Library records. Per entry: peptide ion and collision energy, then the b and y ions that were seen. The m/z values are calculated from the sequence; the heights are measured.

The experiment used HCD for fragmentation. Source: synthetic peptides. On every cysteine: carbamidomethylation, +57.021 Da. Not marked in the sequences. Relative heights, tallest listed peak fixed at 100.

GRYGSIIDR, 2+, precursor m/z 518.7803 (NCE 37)
175.119	100	y1
214.130	15	b2
290.146	6	y2
377.193	2	b3
403.230	9	y3
412.219	1	y7^2
490.270	3	y8^2
516.314	8	y4
521.247	15	b5
603.346	14	y5
634.331	36	b6
660.367	52	y6
747.415	14	b7
823.431	53	y7
862.442	46	b8

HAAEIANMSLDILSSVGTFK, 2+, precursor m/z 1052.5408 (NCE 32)
147.113	10	y1
209.103	100	b2
280.140	20	b3
294.181	19	y2
395.229	10	y3
409.183	61	b4
452.250	40	y4
522.267	41	b5
551.319	17	y5
577.269	6	b11^2
593.304	26	b6
633.811	8	b12^2
638.351	23	y6
690.353	6	b13^2
707.347	20	b7
725.383	38	y7
838.467	18	y8
925.420	7	b9
951.551	19	y9
1038.504	5	b10
1066.578	12	y10
1153.531	24	b11
1179.662	8	y11
1266.694	29	y12
1379.699	10	b13
1397.734	13	y13
1466.731	3	b14
1511.777	15	y14
1582.815	24	y15
1652.831	3	b16
1695.899	10	y16
1824.941	5	y17
1895.978	10	y18

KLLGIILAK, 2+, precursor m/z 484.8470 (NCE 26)
147.113	15	y1
218.150	12	y2
242.186	14	b2
331.234	7	y3
355.270	6	b3
412.292	1	b4
444.318	8	y4
525.376	5	b5
557.402	3	y5
614.424	31	y6
638.460	9	b6
727.508	100	y7
751.544	11	b7
822.581	14	b8
840.592	66	y8

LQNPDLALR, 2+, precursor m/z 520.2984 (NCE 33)
175.119	10	y1
242.150	39	b2
288.203	4	y2
342.706	12	y6^2
356.193	9	b3
359.240	7	y3
399.727	1	y7^2
463.756	1	y8^2
472.324	26	y4
587.351	11	y5
684.404	82	y6
798.447	100	y7
926.505	4	y8

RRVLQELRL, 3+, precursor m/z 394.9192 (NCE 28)
132.102	22	y1
288.203	33	y2
327.214	11	b5^2
391.735	100	b6^2
401.287	56	y3
448.277	22	b7^2
530.330	44	y4
658.388	33	y5

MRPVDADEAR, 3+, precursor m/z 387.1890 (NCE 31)
175.119	77	y1
246.156	73	y2
288.149	35	b2
300.152	5	b5^2
375.199	71	y3
484.270	26	b4
490.226	71	y4
514.760	10	y9^2
561.263	36	y5
599.297	100	b5
670.334	12	b6
676.290	20	y6
785.361	8	b7

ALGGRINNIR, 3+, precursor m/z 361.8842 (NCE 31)
175.119	12	y1
185.128	3	b2
288.203	2	y2
402.246	2	y3
421.751	3	y7^2
450.262	100	y8^2
506.804	14	y9^2
516.289	9	y4
629.373	8	y5

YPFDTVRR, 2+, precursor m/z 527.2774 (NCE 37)
175.119	39	y1
261.123	9	b2
266.172	25	y4^2
323.685	4	y5^2
331.220	2	y2
397.219	9	y6^2
408.192	2	b3
430.288	2	y3
445.746	100	y7^2
523.219	5	b4
531.336	13	y4
646.363	9	y5
793.432	14	y6
879.436	4	b7
890.484	5	y7

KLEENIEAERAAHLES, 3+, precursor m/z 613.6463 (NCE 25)
235.092	2	y2
242.186	1	b2
348.177	2	y3
485.235	2	y4
492.249	3	y9^2
614.314	100	b5
670.334	2	y12^2
677.852	6	b12^2
734.855	3	y13^2
746.381	24	b13^2
799.376	10	y14^2
802.923	11	b14^2
855.918	14	y15^2

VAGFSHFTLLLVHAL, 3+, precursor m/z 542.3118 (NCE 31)
132.102	13	y1
171.113	77	b2
203.139	7	y2
228.134	9	b3
300.150	3	b6^2
340.198	100	y3
373.685	2	b7^2
439.266	27	y4
552.350	32	y5
582.350	21	y10^2
599.294	3	b6
625.866	17	y11^2
665.434	19	y6
699.401	10	y12^2
727.911	90	y13^2
746.362	3	b7
763.430	90	y14^2
778.519	9	y7
847.410	4	b8
879.566	21	y8
960.494	6	b9
1026.635	17	y9
1073.578	2	b10
1163.693	3	y10
1186.662	24	b11